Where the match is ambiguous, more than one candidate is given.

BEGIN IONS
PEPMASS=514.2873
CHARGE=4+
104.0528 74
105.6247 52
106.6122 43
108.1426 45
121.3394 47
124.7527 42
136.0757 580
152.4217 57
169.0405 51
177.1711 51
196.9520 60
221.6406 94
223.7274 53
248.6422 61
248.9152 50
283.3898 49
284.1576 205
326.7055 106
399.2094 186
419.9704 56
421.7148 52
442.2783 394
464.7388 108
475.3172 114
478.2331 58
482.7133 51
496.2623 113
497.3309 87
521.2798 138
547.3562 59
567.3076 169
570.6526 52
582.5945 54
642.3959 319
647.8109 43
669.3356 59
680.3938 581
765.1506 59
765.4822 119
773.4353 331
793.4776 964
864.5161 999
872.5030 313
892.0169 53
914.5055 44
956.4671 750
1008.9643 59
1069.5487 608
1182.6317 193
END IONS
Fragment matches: 442.2783 -> y4; 221.6406 -> y4^2+; 642.3959 -> y6 +SL; 773.4353 -> y7 +M; 872.5030 -> y8 +V; 248.6422 -> b2^2+ +[+229.1629]-EH; 421.7148 -> b6^2+; 956.4671 -> b7 +N; 1069.5487 -> b8 +I; 1182.6317 -> b9 +I; 104.0528 -> immonium M
Match: [+229.1629]-EHSSTANIIVMSLPVAR
Probability correct: 99%
Chemical formula: C86[13C]4H153N24[15N]O27S
Precursor error: +0.4 ppm
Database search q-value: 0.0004
Protein's organism: Mus musculus
Observed mass: 2053.120 Da
Order not fixed by the main ion series: E1-H2, S3-A6, S12-L13, P14-R17

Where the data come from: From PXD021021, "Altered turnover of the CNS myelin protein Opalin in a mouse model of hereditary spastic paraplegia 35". This sample is of Mus musculus origin. Recorded for this sample: material: brain myelin; mixed conditions: wild type and FA2H knockout at 6, 13 and 17 months. Cleavage enzyme: trypsin. Measured on LTQ Orbitrap Velos. The peak lists were processed by MaxQuant, which moves fragments of known charge to their 1+ m/z.